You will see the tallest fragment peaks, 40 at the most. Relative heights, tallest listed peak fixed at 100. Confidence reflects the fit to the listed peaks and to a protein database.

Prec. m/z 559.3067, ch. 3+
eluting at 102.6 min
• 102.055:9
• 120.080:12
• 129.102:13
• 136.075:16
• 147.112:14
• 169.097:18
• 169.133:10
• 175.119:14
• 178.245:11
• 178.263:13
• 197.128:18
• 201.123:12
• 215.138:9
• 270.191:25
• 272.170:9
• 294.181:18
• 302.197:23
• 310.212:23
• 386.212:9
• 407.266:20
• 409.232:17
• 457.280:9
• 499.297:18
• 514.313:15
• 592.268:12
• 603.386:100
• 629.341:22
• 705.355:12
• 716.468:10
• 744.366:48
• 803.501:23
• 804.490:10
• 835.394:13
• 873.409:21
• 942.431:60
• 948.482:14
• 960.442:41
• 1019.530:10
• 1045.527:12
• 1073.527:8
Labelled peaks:
- 147.112: y1 +K
- 294.181: y2 +F
- 407.266: y3 +L
- 603.386: y5 +PV
- 302.197: y5++
- 716.468: y6 +I
- 803.501: y7 +S
- 270.191: b2 +RL
- 514.313: b4 +PF
- 629.341: b5 +D
- 744.366: b6 +D
- 873.409: b7 +E
- 960.442: b8 +S
- 1073.527: b9 +I
- 129.102: y1-H2O
- 175.119: b3-H2O++
- 942.431: b8-H2O
- 1045.527: a9
- 169.133: int(PV-CO)
- 197.128: int(PV)
- 201.123: int(SI)
- 310.212: int(IPV)
- 457.280: int(PVLF)
- 102.055: imm E
- 120.080: imm F
Best candidate: RLPFDDESIPVLFK (near certain, 99%)
Formula: C79H122N18O22
Share of listed intensity explained: 75%
Cleavages seen: 10 of 13
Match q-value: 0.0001
Neutral mass: 1674.898 Da

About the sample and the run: The digesting enzyme was trypsin. Fragmentation was done with HCD.